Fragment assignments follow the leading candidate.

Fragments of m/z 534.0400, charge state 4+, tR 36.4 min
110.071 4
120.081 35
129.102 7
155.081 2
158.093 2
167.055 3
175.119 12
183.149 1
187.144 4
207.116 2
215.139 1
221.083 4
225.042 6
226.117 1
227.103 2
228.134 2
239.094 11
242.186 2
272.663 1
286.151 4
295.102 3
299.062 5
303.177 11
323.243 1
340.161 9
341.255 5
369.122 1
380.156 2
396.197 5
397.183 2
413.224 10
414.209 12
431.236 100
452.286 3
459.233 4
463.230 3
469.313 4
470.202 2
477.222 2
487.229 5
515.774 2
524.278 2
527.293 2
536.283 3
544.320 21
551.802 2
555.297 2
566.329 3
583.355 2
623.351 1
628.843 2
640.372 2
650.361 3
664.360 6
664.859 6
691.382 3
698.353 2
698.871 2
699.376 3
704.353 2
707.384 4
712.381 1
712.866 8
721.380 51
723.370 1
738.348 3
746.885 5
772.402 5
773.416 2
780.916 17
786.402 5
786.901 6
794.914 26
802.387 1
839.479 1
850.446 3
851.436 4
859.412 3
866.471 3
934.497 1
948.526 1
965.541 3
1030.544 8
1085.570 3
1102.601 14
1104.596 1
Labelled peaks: y1 +R = 175.12 | y2 +Q = 303.18 | y3 +Q = 431.24 | y4 +I = 544.32 | y4 2+ = 272.66 | y5 +F = 691.38 | y9 = 1030.54 | y9 2+ = 515.77 | y12 2+ +EVH = 698.35 | y13 2+ +P = 746.89 | b2 +KL = 242.19 | b3 +V = 341.26 | b4 +Q = 469.31 | b5 +N = 583.36 | b6 +G = 640.37 | b8 +PE = 866.47 | b9 +V = 965.54 | b10 +H = 1102.60 | b10 2+ = 551.80 | b12 2+ +PG = 628.84 | b13 2+ +A = 664.36 | b14 2+ +N = 721.38 | b15 2+ +F = 794.91 | y1-NH3 = 158.09 | y2-NH3 = 286.15 | y3-H2O = 413.22 | y3-NH3 = 414.21 | y4-NH3 = 527.29 | b3-H2O = 323.24 | b4-NH3 = 452.29 | b5-NH3 = 566.33 | b6-NH3 = 623.35 | b10-NH3 = 1085.57 | b14-H2O 2+ = 712.38 | b14-NH3 2+ = 712.87 | b15-NH3 2+ = 786.40 | int(GP) = 155.08 | int(PGA) = 226.12 | int(PE) = 227.10 | int(VQ) = 228.13 | int(PGAN) = 340.16 | int(QNGP) = 397.18 | int(PEVH) = 463.23 | int(PGANF) = 487.23 | immonium H = 110.07 | immonium F = 120.08 | b13 2+ isotope = 664.86 | b15-NH3 2+ isotope = 786.90
Top hit: KLVQNGPEVHPGANFIQQR as its M+1 isotope
Assignment confidence: strong
Formula: C94H150N30O27
Monoisotopic mass: 2131.1287 Da
Backbone bonds with an ion: 16 of 18
Protein match: DNA-directed RNA polymerase III subunit RPC1 (POLR3A, O14802)
Location: 406-424
Species: Homo sapiens
Observed mass: 2132.131 Da (M+1 peak)

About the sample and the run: In terms of species, the sample is from Homo sapiens. Cleaved with trypsin. The peptide ions were fragmented by HCD.